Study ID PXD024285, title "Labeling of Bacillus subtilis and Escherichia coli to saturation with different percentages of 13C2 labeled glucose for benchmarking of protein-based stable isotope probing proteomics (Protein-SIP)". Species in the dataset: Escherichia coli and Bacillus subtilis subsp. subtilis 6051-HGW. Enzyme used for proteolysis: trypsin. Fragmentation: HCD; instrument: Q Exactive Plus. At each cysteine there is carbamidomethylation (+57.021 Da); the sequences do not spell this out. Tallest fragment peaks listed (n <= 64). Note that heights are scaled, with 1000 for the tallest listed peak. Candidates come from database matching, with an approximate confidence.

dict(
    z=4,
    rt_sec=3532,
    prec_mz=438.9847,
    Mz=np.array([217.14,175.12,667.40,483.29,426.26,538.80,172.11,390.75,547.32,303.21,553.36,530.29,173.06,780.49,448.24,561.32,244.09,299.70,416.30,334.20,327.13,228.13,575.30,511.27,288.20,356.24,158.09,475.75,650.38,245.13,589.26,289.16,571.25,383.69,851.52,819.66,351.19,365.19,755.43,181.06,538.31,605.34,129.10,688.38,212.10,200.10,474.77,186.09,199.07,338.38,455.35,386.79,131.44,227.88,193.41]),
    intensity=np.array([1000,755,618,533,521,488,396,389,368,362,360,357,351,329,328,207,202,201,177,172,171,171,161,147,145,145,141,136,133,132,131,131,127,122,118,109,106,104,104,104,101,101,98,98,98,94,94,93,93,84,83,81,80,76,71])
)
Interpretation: MIDGATAQNALNHIKR
Estimated probability: 99%
Modified residues: none
Theoretical neutral mass: 1751.9101 Da
Bond coverage: 11 of 15
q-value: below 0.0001
Protein: Dihydrolipoyllysine-residue acetyltransferase component of pyruvate dehydrogenase complex (pdhC, P21883)
Location: 415-430
Protein's organism: Bacillus subtilis
Precursor neutral mass: 1751.910 Da
Order not shown by the fragments: M1-I2, D3-T6
Identified fragments: 175.12 is y1, 303.21 is y2, 416.30 is y3, 553.36 is y4, 667.40 is y5, 334.20 is y5^2+, 780.49 is y6, 390.75 is y6^2+, 851.52 is y7, 426.26 is y7^2+, 483.29 is y8^2+, 547.32 is y9^2+, 245.13 is b2, 589.26 is b6, 158.09 is y1-17, 650.38 is y5-17, 474.77 is y8-17^2+, 538.80 is y9-17^2+, 688.38 is y13-18^2+, 571.25 is b6-18, 217.14 is a2, 173.06 is internal DG, 186.09 is internal NA, 200.10 is internal AQ, 228.13 is internal LN, 244.09 is internal DGA